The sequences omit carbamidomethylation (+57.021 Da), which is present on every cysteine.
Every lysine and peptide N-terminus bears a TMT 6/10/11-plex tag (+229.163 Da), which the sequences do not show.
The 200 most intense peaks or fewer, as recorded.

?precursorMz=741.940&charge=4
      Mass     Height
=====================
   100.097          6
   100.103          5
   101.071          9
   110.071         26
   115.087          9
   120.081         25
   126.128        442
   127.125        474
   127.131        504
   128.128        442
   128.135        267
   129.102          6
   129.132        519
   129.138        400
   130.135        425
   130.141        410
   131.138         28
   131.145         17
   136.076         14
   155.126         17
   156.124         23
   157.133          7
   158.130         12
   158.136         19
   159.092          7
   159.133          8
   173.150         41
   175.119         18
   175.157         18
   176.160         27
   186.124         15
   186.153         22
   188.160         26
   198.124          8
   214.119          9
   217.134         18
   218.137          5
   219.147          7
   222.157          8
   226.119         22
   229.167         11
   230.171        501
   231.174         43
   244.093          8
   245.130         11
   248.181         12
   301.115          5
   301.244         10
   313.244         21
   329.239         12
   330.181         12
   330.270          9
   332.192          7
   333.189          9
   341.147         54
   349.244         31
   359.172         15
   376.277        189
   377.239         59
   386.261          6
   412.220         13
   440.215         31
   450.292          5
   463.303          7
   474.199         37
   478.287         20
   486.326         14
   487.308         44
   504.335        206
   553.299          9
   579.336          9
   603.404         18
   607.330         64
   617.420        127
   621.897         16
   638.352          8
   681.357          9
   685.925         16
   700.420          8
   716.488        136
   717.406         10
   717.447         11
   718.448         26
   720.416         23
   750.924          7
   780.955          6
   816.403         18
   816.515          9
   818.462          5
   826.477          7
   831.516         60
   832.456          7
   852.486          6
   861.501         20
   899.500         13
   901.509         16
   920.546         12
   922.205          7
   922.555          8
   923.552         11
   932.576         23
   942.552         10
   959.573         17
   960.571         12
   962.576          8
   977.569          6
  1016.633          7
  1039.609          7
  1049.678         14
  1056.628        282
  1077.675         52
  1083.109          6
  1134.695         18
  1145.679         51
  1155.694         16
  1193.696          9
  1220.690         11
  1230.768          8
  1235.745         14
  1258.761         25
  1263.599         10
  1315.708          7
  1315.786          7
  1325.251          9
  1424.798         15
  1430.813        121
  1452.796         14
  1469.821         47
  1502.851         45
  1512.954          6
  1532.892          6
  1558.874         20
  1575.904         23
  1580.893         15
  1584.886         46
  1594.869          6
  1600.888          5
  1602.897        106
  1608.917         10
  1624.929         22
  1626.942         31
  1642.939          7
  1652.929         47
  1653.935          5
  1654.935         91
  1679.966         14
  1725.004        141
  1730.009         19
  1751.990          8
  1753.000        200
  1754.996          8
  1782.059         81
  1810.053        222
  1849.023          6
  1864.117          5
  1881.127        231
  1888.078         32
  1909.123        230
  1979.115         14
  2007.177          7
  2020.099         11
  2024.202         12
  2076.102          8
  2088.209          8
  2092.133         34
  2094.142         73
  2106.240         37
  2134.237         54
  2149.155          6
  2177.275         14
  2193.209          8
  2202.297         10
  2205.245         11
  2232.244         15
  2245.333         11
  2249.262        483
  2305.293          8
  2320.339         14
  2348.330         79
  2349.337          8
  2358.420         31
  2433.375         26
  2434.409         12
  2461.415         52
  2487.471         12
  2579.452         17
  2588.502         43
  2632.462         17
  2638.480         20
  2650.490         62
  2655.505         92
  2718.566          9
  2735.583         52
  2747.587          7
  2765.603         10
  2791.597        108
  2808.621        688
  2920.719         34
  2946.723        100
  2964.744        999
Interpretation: FTELKGTGCKVPQDVLQK, 0.99
Mods: only the fixed ones
Chemical formula: C122[13C]16H230N28[15N]4O36S
Calculated monoisotopic mass: 2963.7289 Da
Explained intensity: 71%
Backbone bonds with an ion: 16 of 17
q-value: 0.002
Protein match: Selenide, water dikinase 1 (SEPHS1, P49903)
Organism: Homo sapiens
Neutral mass: 2963.731 Da
Fragment matches: 101.071 = immonium Q; 120.081 = immonium F; 126.128 = reporter ion; 127.125 = reporter ion; 127.131 = reporter ion; 128.128 = reporter ion; 128.135 = reporter ion; 129.132 = reporter ion; 129.138 = reporter ion; 130.135 = reporter ion; 130.141 = reporter ion; 131.138 = reporter ion; 131.145 = reporter ion; 230.171 = intact tag; 231.174 = intact tag isotope; 341.147 = internal PQD; 349.244 = a1; 376.277 = y1; 377.239 = b1; 440.215 = internal VPQD; 450.292 = a2; 478.287 = b2; 486.326 = y2-H2O; 487.308 = y2-NH3; 504.335 = y2; 553.299 = internal PQDVL; 579.336 = a3; 607.330 = b3; 617.420 = y3; 681.357 = internal PQDVLQ; 716.488 = y4; 720.416 = b4; 831.516 = y5; 942.552 = y6-NH3; 959.573 = y6; 960.571 = y6 isotope; 1039.609 = y7-NH3; 1049.678 = a5; 1056.628 = y7; 1077.675 = b5; 1134.695 = b6; 1155.694 = y8; 1235.745 = b7; 1424.798 = a9; 1452.796 = b9; 1512.954 = y9; 1730.009 = y11; 1782.059 = a10; 1810.053 = b10; 1881.127 = a11; 1888.078 = y13; 1909.123 = b11; 2106.240 = a13; 2134.237 = b13; 2232.244 = b14-NH3; 2245.333 = y14; 2249.262 = b14; 2320.339 = a15; 2348.330 = b15; 2349.337 = b15 isotope; 2358.420 = y15; 2461.415 = b16; 2487.471 = y16; 2588.502 = y17; 2964.744 = prec

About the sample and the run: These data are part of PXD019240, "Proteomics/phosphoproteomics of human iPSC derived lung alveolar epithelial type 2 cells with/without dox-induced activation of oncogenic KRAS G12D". Sampled organism(s): Homo sapiens. Sample conditions: strain: iPSC line with NKX2-1 GFP and SFTPC tdTomato reporters; material: iPSC-derived alveolar epithelial type 2 cells; genotype: doxycycline-inducible KRAS G12D in AAVS1; extract: whole proteome; tmt mix: doxycycline vs vehicle. The sample was digested using trypsin. The instrument was Q Exactive HF-X. Fragments with a clear isotope pattern were recalculated as singly charged ions.